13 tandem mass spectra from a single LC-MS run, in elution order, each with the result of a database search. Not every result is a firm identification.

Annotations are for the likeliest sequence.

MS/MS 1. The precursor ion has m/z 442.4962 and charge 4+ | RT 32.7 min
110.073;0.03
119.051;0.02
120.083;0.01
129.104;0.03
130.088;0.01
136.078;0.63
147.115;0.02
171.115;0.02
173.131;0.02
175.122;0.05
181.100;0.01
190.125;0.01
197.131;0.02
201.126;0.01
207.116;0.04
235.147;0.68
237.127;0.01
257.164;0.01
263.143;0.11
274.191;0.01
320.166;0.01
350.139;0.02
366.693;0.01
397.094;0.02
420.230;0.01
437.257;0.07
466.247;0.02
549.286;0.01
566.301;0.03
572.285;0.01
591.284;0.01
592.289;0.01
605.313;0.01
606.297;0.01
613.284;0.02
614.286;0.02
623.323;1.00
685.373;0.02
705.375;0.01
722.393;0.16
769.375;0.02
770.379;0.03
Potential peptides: no reliable match

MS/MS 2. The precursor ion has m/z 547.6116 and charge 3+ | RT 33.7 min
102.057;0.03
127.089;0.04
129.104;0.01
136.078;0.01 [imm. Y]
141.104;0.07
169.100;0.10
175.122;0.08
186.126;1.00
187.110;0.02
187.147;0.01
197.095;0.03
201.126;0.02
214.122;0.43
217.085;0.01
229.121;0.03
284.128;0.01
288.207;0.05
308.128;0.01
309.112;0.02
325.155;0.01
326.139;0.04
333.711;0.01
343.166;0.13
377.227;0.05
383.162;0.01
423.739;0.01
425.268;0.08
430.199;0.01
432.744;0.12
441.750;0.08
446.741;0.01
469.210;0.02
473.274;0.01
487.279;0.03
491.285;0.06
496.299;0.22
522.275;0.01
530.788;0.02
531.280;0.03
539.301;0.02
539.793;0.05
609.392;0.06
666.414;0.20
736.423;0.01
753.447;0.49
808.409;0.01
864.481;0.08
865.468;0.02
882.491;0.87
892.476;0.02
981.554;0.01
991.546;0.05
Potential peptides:
1. NQTIDYVETTRGDK with an M+1 precursor (about even, 50%)

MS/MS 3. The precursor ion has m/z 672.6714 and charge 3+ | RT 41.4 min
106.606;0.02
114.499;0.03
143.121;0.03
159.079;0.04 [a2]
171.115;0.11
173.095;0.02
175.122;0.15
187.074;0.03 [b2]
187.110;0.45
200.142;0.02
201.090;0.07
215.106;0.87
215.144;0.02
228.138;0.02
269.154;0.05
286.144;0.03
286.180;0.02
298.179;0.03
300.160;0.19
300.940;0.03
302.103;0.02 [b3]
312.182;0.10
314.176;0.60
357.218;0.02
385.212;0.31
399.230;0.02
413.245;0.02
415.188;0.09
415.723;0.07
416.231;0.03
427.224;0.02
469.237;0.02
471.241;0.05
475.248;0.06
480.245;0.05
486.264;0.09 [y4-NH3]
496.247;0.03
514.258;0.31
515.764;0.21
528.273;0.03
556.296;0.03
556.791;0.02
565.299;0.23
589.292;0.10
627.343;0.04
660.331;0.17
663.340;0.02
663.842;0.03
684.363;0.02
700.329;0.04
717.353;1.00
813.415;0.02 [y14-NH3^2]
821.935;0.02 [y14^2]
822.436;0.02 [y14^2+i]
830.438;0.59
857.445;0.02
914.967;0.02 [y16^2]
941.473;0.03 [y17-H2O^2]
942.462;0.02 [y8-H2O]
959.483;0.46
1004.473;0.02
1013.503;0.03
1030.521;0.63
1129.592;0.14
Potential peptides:
1. DADAANEVIRNDEVINEK with an M+1 precursor (less likely, 35%)

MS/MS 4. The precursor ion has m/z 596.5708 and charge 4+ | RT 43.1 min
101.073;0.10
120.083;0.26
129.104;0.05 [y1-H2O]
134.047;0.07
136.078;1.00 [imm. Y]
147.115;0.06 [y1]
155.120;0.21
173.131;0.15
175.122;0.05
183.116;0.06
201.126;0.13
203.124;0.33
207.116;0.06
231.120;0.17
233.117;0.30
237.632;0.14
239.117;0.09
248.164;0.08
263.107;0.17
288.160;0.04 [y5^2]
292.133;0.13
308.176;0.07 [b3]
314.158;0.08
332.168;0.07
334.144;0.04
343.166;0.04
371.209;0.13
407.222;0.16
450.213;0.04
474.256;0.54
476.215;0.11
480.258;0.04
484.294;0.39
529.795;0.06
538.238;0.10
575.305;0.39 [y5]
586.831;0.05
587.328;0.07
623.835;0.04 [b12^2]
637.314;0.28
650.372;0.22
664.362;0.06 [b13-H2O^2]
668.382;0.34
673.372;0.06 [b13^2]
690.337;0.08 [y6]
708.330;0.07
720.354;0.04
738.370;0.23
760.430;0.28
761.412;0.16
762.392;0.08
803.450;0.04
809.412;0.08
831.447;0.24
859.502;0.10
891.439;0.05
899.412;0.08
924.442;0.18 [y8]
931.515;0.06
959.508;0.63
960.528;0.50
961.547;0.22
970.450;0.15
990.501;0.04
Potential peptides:
1. IGHPIKEATPDSVIYADGEELK with an M+1 precursor (highly likely, 85%)

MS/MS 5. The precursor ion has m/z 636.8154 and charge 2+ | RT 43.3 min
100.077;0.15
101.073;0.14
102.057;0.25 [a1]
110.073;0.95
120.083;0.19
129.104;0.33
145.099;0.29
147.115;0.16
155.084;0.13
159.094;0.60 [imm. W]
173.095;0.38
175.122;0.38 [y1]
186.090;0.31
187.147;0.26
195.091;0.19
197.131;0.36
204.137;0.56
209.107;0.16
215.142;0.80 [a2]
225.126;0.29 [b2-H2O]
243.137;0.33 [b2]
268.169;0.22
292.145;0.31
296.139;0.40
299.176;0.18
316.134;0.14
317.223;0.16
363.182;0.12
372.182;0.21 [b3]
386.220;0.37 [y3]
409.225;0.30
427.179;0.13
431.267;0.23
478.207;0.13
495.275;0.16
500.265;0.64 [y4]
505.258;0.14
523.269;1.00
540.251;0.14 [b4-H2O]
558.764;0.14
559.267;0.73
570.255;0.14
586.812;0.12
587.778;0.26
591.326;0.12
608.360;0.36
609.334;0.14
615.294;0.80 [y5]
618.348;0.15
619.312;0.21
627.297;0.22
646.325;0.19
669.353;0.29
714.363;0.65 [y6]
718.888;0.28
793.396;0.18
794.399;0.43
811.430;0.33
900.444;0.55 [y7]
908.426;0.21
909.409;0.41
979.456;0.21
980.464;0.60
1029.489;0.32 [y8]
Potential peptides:
1. ELEWVDNPNR with an M+1 precursor (almost certain, 99%)

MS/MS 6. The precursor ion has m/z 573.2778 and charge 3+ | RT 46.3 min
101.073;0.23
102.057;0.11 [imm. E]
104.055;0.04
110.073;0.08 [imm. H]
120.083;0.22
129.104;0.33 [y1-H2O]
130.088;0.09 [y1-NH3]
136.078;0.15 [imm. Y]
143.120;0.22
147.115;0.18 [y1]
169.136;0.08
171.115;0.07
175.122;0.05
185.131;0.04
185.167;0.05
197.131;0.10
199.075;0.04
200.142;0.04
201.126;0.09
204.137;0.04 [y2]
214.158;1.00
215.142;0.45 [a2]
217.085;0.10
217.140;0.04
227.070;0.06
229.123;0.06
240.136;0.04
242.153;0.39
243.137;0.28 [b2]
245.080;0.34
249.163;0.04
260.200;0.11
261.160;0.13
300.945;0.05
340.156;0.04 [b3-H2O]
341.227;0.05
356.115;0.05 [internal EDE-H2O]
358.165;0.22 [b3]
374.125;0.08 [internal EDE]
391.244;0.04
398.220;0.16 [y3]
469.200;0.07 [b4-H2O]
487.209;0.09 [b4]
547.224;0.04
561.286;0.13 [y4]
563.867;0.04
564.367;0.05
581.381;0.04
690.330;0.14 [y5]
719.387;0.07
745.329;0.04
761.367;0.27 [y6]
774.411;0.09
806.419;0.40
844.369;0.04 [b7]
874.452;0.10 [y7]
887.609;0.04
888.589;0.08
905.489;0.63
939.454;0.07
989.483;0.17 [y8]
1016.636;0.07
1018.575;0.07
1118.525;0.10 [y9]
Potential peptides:
1. IEDELEDLAEYH[+57.0215]GK (more likely than not, 70%)

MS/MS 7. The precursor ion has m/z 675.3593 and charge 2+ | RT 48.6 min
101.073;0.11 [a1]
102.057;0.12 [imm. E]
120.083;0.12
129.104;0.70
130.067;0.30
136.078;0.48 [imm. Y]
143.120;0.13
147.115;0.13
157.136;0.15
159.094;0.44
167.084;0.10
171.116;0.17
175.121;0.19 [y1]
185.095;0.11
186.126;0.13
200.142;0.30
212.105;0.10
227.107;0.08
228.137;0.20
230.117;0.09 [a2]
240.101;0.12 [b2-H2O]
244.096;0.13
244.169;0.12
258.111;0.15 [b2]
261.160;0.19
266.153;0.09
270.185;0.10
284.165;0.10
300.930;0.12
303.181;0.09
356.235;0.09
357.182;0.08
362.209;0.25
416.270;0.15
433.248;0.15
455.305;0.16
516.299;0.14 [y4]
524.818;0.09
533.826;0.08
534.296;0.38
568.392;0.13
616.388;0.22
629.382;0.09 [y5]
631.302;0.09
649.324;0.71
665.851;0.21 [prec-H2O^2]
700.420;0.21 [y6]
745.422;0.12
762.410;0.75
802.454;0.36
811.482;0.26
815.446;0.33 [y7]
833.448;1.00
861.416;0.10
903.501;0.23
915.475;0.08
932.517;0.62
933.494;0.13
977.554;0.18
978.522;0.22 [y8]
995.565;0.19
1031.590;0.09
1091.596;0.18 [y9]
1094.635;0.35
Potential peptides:
1. QELYDALNINR with an M+1 precursor (highly likely, 90%)

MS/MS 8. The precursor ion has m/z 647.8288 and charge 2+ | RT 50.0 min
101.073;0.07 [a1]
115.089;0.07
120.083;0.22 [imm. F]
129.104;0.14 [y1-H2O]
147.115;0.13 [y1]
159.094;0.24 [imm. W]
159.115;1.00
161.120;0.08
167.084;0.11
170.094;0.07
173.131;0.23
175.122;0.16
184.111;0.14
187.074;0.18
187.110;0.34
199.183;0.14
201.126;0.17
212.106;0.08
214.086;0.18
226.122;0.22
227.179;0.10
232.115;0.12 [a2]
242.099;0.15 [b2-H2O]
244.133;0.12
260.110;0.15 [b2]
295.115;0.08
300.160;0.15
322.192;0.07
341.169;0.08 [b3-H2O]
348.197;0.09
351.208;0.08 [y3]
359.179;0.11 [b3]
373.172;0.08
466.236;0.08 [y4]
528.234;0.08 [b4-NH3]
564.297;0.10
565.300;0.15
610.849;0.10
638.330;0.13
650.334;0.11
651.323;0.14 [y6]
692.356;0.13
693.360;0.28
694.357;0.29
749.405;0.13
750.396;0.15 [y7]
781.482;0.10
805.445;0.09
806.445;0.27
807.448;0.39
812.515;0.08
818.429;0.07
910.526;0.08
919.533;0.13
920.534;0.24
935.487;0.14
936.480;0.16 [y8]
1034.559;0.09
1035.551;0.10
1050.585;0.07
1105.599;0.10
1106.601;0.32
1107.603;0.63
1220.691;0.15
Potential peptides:
1. QMVWVNAN[+0.9840]GFK (highly likely, 85%)

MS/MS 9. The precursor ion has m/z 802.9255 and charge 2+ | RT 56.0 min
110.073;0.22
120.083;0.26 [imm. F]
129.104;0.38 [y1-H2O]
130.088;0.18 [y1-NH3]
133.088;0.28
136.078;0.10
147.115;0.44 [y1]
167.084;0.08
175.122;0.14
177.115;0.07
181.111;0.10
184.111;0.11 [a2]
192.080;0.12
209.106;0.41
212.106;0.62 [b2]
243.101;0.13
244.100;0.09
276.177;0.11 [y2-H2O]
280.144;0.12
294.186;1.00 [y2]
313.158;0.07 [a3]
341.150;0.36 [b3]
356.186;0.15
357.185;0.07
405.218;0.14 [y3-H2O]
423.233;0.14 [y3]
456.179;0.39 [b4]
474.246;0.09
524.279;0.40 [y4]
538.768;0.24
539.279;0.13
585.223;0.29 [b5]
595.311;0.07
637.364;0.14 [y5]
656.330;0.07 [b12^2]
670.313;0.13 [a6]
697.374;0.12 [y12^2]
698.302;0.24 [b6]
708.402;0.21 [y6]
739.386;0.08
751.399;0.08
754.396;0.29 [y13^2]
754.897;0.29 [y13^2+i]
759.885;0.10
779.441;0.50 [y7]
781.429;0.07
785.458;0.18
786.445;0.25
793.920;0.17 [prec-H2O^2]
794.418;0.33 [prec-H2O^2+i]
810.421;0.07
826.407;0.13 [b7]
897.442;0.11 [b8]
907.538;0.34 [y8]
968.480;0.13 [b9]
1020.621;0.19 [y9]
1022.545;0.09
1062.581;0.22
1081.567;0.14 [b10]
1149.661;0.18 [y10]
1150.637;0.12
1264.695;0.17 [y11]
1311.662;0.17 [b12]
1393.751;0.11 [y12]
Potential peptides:
1. PNEDELKAAITEFK (almost certain, 99%)

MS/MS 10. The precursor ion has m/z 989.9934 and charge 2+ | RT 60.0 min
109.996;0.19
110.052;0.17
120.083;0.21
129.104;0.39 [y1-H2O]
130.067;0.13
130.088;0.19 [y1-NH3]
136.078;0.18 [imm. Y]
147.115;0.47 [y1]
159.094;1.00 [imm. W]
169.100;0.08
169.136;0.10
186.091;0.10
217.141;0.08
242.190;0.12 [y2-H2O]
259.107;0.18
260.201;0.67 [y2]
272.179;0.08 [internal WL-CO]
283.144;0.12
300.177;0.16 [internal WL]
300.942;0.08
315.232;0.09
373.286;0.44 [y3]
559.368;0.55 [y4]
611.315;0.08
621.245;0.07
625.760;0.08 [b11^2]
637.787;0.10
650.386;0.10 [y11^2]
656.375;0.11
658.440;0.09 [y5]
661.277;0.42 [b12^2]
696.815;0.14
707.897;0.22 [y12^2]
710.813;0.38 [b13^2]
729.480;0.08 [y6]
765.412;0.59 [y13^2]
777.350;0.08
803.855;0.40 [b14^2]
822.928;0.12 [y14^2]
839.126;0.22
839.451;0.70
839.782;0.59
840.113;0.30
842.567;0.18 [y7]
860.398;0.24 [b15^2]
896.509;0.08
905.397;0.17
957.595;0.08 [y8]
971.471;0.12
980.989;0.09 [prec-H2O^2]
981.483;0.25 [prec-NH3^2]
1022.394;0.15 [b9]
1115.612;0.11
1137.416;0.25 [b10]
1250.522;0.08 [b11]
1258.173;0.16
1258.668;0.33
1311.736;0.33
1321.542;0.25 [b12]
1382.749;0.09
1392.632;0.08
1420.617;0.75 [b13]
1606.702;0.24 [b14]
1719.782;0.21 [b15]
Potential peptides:
1. YGNN[+0.9840]DDRADDIAVWLLK (almost certain, 98%)

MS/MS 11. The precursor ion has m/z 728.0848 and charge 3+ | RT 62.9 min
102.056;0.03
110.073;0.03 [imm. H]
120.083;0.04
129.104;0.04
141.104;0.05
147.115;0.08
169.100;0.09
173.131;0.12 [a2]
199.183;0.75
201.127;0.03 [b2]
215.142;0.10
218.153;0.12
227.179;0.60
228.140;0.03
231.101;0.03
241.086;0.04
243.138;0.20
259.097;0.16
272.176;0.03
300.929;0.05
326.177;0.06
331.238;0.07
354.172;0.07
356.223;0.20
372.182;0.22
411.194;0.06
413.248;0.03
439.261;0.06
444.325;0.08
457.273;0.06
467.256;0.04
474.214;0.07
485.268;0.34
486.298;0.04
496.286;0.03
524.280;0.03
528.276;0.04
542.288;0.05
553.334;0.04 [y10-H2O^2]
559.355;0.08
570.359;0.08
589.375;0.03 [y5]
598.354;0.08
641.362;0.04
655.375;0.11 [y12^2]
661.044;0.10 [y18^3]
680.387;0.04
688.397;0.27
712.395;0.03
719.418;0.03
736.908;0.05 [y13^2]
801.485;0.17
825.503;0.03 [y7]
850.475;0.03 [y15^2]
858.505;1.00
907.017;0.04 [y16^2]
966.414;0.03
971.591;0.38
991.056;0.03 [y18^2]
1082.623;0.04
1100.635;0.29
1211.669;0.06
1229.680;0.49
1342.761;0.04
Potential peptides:
1. SIPALNLYDALNAHVSLITR with an M+1 precursor (more likely than not, 65%)

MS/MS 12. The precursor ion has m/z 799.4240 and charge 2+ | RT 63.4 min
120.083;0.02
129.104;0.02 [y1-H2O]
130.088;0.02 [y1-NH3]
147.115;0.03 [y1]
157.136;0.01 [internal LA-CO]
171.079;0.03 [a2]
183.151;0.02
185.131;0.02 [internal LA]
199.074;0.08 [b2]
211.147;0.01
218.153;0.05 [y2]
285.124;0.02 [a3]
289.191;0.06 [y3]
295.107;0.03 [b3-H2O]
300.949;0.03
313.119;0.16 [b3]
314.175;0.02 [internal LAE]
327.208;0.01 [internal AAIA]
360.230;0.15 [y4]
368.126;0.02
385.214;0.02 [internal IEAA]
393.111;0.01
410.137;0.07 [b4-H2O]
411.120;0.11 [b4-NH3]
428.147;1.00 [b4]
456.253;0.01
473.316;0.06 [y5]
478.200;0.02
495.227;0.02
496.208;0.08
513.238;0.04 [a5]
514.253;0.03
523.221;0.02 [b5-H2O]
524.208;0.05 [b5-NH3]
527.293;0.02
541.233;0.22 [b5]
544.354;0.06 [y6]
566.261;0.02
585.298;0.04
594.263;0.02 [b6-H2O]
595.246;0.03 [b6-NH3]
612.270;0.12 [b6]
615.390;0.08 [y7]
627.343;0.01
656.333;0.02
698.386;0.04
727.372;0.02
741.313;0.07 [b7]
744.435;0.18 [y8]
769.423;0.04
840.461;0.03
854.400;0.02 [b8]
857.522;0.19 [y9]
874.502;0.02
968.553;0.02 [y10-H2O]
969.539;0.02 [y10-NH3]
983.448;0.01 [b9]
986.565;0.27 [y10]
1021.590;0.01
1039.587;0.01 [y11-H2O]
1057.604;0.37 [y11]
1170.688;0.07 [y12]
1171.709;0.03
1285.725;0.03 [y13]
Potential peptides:
1. [+26.0157]-DGNDLAEIEAAIAAAK (about even, 50%)

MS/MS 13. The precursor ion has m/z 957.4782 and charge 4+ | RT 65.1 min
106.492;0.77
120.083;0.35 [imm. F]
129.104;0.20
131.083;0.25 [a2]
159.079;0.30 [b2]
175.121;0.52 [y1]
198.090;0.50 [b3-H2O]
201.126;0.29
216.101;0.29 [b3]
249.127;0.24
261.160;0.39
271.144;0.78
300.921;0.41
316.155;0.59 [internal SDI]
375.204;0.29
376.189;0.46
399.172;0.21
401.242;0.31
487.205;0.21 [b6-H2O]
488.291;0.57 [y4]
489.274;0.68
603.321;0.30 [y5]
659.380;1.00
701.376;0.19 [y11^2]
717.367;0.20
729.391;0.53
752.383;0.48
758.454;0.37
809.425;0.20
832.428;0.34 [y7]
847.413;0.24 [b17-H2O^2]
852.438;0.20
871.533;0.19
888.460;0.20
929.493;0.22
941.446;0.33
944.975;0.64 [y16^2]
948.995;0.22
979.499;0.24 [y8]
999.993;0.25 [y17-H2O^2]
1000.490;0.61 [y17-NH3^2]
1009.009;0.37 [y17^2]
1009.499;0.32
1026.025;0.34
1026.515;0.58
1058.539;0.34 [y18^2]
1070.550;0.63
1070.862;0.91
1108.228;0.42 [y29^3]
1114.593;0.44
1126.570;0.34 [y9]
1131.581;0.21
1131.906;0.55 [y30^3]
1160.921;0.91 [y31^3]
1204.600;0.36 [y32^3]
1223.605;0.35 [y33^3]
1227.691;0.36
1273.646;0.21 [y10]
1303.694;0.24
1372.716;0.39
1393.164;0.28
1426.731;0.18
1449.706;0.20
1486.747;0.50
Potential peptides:
1. GTGMSALAQILHDEGETVQGSDIDKFFFTQN[+0.9840]ALER (highly likely, 85%)

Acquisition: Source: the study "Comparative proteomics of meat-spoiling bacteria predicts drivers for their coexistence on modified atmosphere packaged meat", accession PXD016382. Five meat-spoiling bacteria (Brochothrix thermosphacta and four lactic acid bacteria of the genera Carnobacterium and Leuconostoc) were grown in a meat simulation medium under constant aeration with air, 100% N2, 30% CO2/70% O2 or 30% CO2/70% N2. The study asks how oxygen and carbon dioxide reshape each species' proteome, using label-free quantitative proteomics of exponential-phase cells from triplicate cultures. Conditions of this sample: material: bacterial cells; medium: meat simulation medium; time: exponential growth phase. The digestion used trypsin. Acquired on Q Exactive HF-X with HCD.